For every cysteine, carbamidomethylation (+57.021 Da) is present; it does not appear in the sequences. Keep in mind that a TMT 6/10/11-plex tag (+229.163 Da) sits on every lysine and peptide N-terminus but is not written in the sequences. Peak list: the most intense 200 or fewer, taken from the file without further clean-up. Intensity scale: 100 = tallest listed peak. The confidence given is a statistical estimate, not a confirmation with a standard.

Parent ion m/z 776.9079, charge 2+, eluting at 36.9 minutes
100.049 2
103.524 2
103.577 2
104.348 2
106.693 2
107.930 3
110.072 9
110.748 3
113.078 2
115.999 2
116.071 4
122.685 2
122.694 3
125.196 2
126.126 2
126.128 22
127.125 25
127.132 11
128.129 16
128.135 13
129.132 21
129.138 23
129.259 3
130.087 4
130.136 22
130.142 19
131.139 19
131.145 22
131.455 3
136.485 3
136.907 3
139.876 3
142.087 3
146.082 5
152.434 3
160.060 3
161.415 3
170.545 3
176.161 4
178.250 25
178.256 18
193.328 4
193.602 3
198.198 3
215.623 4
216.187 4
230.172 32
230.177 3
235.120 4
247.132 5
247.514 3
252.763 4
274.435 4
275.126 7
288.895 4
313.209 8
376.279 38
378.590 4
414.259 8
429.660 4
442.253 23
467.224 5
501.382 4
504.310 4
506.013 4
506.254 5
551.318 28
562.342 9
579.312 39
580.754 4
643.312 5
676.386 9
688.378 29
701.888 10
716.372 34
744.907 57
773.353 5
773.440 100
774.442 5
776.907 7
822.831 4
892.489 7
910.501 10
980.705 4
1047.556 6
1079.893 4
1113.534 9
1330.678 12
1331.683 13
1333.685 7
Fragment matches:
376.28  y1 +K
562.34  y3 +AD
676.39  y4 +N
773.44  y5 +P
910.50  y6 +H
1047.56  y7 +H
506.25  b2 +M[Oxidation]E
643.31  b3 +H
892.49  y6-H2O
442.25  b2-CH4SO
579.31  b3-CH4SO
716.37  b4-CH4SO
1113.53  b8-CH4SO
580.75  b8-NH3²⁺
744.91  prec-CH4SO²⁺
776.91  prec²⁺
110.07  imm(H)
230.17  cleaved tag
126.13  tag reporter
126.13  tag reporter
127.13  tag reporter
127.13  tag reporter
128.13  tag reporter
128.14  tag reporter
129.13  tag reporter
129.14  tag reporter
130.14  tag reporter
130.14  tag reporter
131.14  tag reporter
131.15  tag reporter
774.44  y5 13C
Top hit: M[Oxidation]EHHPNADK, probability 98%
Modified residues: oxidation on M1; Chemical formula: C60[13C]8H107N17[15N]2O20S; Precursor error: +9.2 ppm; Matched intensity: 65%; Backbone bonds with an ion: 6 of 8; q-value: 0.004; Protein match: Phenylalanine--tRNA ligase beta subunit (pheT, B8G0L9); Protein positions: 53-61; Organism: Desulfitobacterium hafniense; Measured neutral mass: 1551.801 Da

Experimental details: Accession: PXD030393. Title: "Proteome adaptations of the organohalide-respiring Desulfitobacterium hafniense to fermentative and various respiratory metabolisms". Derived from Desulfitobacterium hafniense DCB-2. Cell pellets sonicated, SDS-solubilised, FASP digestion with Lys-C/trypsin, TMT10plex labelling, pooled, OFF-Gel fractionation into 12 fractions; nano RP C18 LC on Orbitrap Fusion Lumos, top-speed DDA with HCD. Proteins were subjected to digestion with trypsin. Instrument: Orbitrap Fusion Lumos; fragmentation: HCD.